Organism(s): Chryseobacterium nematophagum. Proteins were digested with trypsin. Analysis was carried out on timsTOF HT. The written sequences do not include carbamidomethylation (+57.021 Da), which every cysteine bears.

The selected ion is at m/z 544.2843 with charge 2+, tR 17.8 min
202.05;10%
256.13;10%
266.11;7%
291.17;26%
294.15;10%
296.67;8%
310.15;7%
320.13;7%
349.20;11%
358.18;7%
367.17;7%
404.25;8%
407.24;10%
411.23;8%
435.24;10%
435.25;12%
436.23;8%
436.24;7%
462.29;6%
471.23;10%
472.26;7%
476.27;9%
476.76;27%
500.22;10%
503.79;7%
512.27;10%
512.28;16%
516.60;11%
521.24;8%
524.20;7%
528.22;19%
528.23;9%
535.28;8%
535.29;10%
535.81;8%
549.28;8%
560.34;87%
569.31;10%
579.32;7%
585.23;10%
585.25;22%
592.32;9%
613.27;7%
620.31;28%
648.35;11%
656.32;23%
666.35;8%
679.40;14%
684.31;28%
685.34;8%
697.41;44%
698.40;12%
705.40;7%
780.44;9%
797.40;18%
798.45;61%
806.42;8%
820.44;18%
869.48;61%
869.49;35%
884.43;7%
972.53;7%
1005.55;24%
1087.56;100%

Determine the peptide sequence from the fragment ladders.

The precursor ion at m/z 544.2843 carries charge 2+, so its neutral mass is 1086.554 Da.

y ladder (C-terminus first), start = water + proton (19.018):
y? 291.17: +272.15 = unidentified residues
y? 404.25: +113.08 = L/I
y? 560.34: +156.09 = a gap that may be R, or G + V (this step gives no order)
y? 697.41: +137.07 = H
y? 798.45: +101.04 = T
y? 869.48: +71.03 = A
From the last y ion to the whole peptide (MH+): 218.08 = a gap that may be A + M(+15.99), or M + S (this step gives no order)

b ions: N-terminus first, starting mass one proton (1.007):
b? 528.23: +527.22 = unidentified residues
b? 585.25: +57.02 = G
b? 684.31: +99.06 = V
b? 797.40: +113.09 = L/I
b? 884.43: +87.03 = S
From the last b ion to the whole peptide (MH+ - H2O): 185.12 = a gap that may be G + K (this step gives no order)

Result: {218.08}ATHGVLS{185.12}, incomplete where a mass is shown. L = Leu or Ile.

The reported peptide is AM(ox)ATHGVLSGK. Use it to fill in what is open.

AM(ox) weighs 218.073, for the gap of 218.08.
GK weighs 185.116, for the gap of 185.12.
Peptide mass: 1086.549 Da (calculated).

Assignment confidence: 99%
Marked peaks:
* 291.17 = y3
* 310.15 = ATH internal
* 320.13 = M(ox)AT internal
* 349.20 = y7++
* 404.25 = y4
* 407.24 = HGVL internal
* 435.24 = y9++
* 471.23 = b10++
* 512.28 = prec-CH4SO++
* 521.24 = b6-CH4SO
* 528.23 = b5
* 535.28 = prec-H2O++
* 560.34 = y6
* 585.25 = b6
* 620.31 = b7-CH4SO
* 656.32 = a7
* 679.40 = y7-H2O
* 684.31 = b7
* 697.41 = y7
* 780.44 = y8-H2O
* 797.40 = b8
* 798.45 = y8
* 820.44 = b9-CH4SO
* 869.48 = y9
* 884.43 = b9
* 1087.56 = prec